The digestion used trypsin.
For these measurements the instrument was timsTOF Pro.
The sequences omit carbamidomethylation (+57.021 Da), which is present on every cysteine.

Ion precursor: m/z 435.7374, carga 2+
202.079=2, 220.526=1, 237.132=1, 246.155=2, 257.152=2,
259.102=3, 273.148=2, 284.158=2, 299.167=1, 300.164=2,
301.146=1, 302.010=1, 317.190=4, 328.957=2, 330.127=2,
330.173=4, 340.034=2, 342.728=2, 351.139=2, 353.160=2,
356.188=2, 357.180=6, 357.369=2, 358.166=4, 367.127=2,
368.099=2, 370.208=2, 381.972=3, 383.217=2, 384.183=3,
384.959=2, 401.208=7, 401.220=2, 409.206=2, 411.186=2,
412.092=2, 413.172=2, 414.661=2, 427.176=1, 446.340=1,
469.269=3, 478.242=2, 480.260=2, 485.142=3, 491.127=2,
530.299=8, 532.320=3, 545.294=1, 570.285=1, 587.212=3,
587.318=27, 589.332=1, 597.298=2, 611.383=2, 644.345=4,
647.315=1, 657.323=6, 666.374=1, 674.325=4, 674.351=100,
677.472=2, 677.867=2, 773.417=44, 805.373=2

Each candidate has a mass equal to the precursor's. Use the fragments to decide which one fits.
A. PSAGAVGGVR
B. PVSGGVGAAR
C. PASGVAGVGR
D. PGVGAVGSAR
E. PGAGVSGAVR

B, i.e. PVSGGVGAAR.

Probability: 99%
Ion assignments:
- 674.351: y8+
- 773.417: y9+
- 587.318: y7+
- 530.299: y6+
- 657.323: y8-NH3+
- 317.190: y3+
- 246.155: y2+
- 202.079: internal-SGG
- 284.158: b3+
- 300.164: y3-NH3+
- 299.167: internal-VGAA
- 301.146: internal-VSGG